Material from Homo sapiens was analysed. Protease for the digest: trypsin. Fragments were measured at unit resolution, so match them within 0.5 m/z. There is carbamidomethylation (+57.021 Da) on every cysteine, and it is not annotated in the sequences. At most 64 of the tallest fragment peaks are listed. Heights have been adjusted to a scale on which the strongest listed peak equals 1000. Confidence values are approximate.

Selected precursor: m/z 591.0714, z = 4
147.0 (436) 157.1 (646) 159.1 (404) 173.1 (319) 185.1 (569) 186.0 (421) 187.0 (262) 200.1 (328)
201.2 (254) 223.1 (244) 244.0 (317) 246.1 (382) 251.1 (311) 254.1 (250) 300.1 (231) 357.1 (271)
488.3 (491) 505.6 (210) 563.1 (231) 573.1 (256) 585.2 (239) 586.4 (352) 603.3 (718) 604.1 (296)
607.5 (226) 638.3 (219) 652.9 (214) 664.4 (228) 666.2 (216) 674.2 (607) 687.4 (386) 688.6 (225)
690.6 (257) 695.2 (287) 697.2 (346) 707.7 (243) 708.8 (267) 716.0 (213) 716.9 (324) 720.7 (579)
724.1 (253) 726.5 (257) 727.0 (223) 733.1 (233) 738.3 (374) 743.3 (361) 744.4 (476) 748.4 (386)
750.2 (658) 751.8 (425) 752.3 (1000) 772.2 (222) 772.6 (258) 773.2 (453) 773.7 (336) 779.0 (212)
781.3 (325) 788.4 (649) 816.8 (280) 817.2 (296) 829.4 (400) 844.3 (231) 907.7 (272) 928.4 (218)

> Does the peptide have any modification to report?
No reportable modification.

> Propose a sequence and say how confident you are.
LASYLEKVRALEEANADLEVK
Conf.: secure, 99%

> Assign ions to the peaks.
{"147.0": "y1 +K", "246.1": "y2 +V", "488.3": "y4 +LE", "603.3": "y5 +D", "674.2": "y6 +A", "788.4": "y7 +N", "907.7": "y16++", "726.5": "y19+++ +SYL", "750.2": "y20+++ +A", "185.1": "b2 +LA", "687.4": "b12++", "752.3": "b13++ +E", "254.1": "b3-H2O", "157.1": "a2", "244.0": "a3", "604.1": "y5 isotope"}

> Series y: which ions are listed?
y1, y2, y4, y5, y6, y7, y16, y19 and y20.

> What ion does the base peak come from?
At m/z 752.3 the ion is b13++, which denotes the first 13 residues (LASYLEKVRALEE), charge 2+.